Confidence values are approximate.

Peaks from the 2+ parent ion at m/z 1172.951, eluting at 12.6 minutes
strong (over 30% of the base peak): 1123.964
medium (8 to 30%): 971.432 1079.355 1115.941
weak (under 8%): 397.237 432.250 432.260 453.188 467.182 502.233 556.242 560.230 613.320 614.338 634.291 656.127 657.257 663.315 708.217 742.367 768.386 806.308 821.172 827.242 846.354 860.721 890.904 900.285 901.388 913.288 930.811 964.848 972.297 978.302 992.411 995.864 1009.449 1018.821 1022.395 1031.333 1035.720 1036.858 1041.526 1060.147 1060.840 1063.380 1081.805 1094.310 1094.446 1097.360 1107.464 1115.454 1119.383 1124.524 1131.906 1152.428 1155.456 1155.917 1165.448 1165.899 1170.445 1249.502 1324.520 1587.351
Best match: LVREDENDAS(ph)DDEDDDEKR [fairly high, 90%]
Calculated mass: 2343.8976 Da
Share of listed intensity explained: 37%
Bonds covered: 5 of 18
Source protein: PAX3- and PAX7-binding protein 1 (PAXBP1, Q9Y5B6)
Residues: 253-271
Residues whose order the peaks leave open: L1-D5, N7-D8, A9-D11, D12-D16, E17-R19
Fragment matches: 432.26 [y3] | 556.24 [b10-H3PO4(2+)] | 613.32 [b5] | 742.37 [b6] | 971.43 [b8] | 1119.38 [y9-NH3] | 1123.96 [precursor-H3PO4(2+)] | 1324.52 [b11]

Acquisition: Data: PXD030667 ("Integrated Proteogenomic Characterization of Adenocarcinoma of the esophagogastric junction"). Taxon: Homo sapiens. Protein digestion was performed with trypsin. Spectra from autoflex.